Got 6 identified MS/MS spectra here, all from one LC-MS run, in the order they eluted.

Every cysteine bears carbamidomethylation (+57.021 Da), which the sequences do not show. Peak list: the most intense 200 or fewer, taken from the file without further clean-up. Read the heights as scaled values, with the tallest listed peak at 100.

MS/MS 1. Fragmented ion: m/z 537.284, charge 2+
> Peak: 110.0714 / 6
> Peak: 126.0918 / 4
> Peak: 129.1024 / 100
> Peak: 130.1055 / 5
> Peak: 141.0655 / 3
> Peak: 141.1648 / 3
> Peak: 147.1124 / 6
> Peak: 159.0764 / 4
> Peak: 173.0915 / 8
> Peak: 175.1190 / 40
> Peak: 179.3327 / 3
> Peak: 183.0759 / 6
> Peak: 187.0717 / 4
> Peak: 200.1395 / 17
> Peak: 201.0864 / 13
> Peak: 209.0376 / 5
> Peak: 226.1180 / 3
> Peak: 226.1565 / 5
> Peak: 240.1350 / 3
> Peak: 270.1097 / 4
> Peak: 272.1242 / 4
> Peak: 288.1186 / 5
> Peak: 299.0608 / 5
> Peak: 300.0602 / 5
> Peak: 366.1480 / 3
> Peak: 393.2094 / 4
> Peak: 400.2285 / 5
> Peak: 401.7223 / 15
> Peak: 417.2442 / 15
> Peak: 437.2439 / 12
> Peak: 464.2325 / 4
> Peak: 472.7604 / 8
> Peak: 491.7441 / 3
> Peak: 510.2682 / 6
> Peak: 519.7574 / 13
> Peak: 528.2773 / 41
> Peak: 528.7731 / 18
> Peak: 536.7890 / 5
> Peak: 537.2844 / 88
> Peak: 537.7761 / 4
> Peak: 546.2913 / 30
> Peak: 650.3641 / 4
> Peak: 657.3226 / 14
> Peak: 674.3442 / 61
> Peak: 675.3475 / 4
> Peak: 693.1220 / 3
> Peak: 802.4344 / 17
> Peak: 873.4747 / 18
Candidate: EAAKQELER (secure, 99%)
Modified residues: none
Calculated monoisotopic mass: 1072.5513 Da
Peaks accounted for: 173.0915 a2, 175.1190 y1, 183.0759 b2-H2O, 200.1395 int. AK, 201.0864 b2, 272.1242 b3, 393.2094 y6-NH3²⁺, 401.7223 y6²⁺, 417.2442 y3, 437.2439 y7²⁺, 472.7604 y8²⁺, 510.2682 b5-H2O, 528.2773 b5, 537.2844 prec²⁺, 546.2913 y4, 657.3226 b6, 674.3442 y5, 675.3475 y5 M+1, 802.4344 y6, 873.4747 y7

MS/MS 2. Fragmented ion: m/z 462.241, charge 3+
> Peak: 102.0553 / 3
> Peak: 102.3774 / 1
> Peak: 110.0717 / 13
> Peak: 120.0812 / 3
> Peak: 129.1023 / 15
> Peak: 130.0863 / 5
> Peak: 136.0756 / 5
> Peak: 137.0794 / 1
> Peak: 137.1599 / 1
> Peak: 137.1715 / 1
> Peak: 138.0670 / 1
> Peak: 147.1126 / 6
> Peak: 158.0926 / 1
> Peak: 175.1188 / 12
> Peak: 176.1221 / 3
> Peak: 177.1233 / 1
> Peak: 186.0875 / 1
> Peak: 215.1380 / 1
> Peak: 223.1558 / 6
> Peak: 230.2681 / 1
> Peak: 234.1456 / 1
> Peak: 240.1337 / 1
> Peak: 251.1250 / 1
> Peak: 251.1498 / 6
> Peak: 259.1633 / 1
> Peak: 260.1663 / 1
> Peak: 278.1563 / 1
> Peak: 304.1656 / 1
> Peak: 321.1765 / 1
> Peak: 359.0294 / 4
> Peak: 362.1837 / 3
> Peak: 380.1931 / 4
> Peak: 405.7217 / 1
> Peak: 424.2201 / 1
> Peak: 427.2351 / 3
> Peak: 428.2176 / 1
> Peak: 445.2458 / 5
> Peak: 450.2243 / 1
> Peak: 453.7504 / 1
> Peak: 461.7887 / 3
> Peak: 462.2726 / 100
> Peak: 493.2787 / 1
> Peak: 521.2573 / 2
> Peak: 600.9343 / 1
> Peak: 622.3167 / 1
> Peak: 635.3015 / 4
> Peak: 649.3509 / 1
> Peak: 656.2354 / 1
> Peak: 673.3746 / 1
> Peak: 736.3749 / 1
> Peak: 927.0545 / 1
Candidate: HLEIEKNAESSK (secure, 99%)
Modified residues: none
Calculated monoisotopic mass: 1383.6994 Da
Peaks accounted for: 102.0553 E immonium, 110.0717 H immonium, 129.1023 y1-H2O, 130.0863 y1-NH3, 147.1126 y1, 158.0926 int. NA-CO, 186.0875 int. NA, 223.1558 a2, 234.1456 y2, 251.1498 b2, 321.1765 y3, 362.1837 b3-H2O, 380.1931 b3, 424.2201 b7-NH3²⁺, 450.2243 y4, 493.2787 b4, 521.2573 y5, 622.3167 b5, 635.3015 y6

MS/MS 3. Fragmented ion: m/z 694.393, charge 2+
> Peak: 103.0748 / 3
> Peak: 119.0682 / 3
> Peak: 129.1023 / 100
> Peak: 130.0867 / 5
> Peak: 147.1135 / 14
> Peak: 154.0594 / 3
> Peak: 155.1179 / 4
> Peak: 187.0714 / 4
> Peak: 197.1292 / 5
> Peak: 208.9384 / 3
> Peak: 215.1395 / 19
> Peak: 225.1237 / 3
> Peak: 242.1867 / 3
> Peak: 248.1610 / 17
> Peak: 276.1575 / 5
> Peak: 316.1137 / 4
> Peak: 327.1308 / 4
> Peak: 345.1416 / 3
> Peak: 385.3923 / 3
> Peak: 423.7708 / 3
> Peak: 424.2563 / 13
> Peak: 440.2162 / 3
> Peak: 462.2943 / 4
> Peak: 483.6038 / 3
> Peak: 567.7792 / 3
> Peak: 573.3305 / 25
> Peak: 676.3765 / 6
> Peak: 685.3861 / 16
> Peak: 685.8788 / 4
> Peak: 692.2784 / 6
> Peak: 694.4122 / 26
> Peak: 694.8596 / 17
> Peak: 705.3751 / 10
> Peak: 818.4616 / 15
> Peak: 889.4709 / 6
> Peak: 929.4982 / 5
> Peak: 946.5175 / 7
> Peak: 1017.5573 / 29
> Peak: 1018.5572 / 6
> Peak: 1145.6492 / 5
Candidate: ELKAQLNETLTK (secure, 99%)
Modified residues: none
Calculated monoisotopic mass: 1386.7718 Da
Peaks accounted for: 129.1023 y1-H2O, 130.0867 y1-NH3, 147.1135 y1, 215.1395 a2, 225.1237 b2-H2O, 242.1867 int. LK, 248.1610 y2, 327.1308 int. NET-H2O, 345.1416 int. NET, 424.2563 b4-H2O, 462.2943 y4, 573.3305 y10²⁺, 685.3861 prec-H2O²⁺, 685.8788 prec-NH3²⁺, 705.3751 y6, 818.4616 y7, 929.4982 y8-NH3, 946.5175 y8, 1017.5573 y9, 1018.5572 y9 M+1, 1145.6492 y10

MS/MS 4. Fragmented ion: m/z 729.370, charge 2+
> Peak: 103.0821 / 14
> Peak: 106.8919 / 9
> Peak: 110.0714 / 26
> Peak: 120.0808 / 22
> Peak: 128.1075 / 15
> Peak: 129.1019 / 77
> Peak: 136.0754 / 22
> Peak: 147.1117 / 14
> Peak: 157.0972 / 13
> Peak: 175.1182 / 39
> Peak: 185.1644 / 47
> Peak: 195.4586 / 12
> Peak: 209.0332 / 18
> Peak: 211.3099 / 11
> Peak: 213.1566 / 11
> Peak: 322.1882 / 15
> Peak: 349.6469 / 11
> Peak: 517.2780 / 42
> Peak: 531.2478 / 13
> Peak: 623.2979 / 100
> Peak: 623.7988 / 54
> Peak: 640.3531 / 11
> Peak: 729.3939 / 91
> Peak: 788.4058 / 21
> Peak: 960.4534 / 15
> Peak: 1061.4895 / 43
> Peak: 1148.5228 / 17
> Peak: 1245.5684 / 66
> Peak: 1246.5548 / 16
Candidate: VIPSTGDSEHLFR (secure, 99%)
Modified residues: none
Calculated monoisotopic mass: 1456.7310 Da
Peaks accounted for: 110.0714 H immonium, 120.0808 F immonium, 175.1182 y1, 185.1644 a2, 213.1566 b2, 322.1882 y2, 531.2478 y9²⁺, 623.2979 y11²⁺, 623.7988 y11²⁺ M+1, 788.4058 y6, 960.4534 y8, 1061.4895 y9, 1148.5228 y10, 1245.5684 y11

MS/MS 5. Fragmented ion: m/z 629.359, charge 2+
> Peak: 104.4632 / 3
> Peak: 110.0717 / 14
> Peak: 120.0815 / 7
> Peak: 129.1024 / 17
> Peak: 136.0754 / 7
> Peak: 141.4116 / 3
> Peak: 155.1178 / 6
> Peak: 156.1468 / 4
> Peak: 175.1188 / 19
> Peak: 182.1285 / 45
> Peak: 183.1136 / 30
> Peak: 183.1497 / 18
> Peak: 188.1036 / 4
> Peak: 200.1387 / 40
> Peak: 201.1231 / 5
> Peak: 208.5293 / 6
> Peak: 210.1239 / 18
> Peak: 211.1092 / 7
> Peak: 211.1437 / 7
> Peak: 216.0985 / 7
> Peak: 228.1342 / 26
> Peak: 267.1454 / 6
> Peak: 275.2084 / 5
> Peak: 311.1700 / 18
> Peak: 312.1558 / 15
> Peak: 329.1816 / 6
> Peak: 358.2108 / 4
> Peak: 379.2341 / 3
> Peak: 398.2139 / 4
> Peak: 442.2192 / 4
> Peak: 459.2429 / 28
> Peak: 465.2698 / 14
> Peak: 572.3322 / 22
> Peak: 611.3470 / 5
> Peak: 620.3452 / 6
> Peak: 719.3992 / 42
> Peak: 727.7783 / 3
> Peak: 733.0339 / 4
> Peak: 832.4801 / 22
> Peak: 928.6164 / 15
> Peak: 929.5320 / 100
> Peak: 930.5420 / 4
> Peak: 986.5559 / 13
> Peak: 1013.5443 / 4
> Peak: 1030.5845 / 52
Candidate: QVTPLFIHFR (secure, 99%)
Modified residues: none
Calculated monoisotopic mass: 1256.7030 Da
Peaks accounted for: 110.0717 H immonium, 120.0815 F immonium, 175.1188 y1, 183.1136 int. VT-H2O, 183.1497 int. PL-CO, 200.1387 a2, 201.1231 int. VT, 210.1239 b2-H2O, 211.1092 b2-NH3, 211.1437 int. PL, 228.1342 b2, 311.1700 b3-H2O, 312.1558 b3-NH3, 329.1816 b3, 358.2108 int. PLF, 442.2192 y3-NH3, 459.2429 y3, 465.2698 y7²⁺, 572.3322 y4, 620.3452 prec-H2O²⁺, 719.3992 y5, 832.4801 y6, 929.5320 y7, 930.5420 y7 M+1, 1013.5443 y8-NH3, 1030.5845 y8

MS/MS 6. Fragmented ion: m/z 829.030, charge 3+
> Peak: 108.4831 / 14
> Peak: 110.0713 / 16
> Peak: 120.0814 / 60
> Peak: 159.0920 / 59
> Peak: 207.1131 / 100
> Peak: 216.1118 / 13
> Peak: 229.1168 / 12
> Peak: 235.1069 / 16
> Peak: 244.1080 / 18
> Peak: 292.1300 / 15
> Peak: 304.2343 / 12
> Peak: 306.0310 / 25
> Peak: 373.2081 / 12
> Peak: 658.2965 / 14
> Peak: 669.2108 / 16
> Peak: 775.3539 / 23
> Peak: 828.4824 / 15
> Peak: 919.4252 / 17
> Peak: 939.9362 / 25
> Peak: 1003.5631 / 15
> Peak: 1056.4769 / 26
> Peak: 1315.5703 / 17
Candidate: SFGWETLDSFMQHDVQELCR (probable, 90%)
Modified residues: only the fixed ones
Calculated monoisotopic mass: 2484.0838 Da
Peaks accounted for: 110.0713 H immonium, 120.0814 F immonium, 159.0920 W immonium, 207.1131 a2, 216.1118 int. GW-CO, 229.1168 int. LD, 235.1069 b2, 244.1080 int. GW, 292.1300 b3, 658.2965 y10²⁺, 775.3539 y12²⁺, 919.4252 y7, 939.9362 y15²⁺, 1056.4769 y8, 1315.5703 y10

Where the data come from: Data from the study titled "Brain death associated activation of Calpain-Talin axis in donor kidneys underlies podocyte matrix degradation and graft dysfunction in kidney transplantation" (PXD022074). Taxon: Homo sapiens. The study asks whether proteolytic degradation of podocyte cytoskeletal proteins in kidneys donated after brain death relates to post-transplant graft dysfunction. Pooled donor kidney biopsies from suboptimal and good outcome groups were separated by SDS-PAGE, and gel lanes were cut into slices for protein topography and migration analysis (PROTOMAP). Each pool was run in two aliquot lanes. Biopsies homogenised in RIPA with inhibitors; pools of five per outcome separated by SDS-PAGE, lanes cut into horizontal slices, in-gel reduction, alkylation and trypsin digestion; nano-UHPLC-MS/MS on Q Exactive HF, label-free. Recorded for this sample: run type: fraction series; material: kidney cortex biopsy, pooled; fraction: gel slice 06. Digested with trypsin. Data acquired on Q Exactive HF.